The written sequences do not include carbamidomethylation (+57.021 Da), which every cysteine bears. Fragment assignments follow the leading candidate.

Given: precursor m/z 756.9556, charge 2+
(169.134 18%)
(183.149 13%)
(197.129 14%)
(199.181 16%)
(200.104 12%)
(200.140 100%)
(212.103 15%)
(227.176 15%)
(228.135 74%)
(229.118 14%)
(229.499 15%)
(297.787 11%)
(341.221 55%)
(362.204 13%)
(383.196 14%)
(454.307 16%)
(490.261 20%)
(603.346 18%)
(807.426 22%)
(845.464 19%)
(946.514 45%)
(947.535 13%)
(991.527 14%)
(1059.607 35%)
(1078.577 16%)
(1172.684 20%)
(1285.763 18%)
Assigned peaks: IL-CO internal 199.18, a2 200.14, IL internal 227.18, b2 228.14, b3 341.22, y3 362.20, b4 454.31, y4 490.26, y5 603.35, y7 845.46, y8 946.51, y9 1059.61, y10 1172.68, y11 1285.76
Matches:
1) NILLITELIQNTK	almost certain, 99%
Modifications: none
Formula: C68H121N17O21
Precursor mass error: +2.9 ppm
Intensity explained: 71%
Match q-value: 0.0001
Precursor neutral mass: 1511.897 Da
Residues the ladder does not order: N1-I2, E7-L8, N11-K13

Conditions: Conditions of this sample: organism: Plasmodium falciparum; strain: NF54; extract: streptavidin pull-down of biotinylated proteins; method: nanoLC-MS/MS Orbitrap Exploris 480 DDA positive mode. Enzymatic digestion was performed using trypsin. Acquired with HCD fragmentation.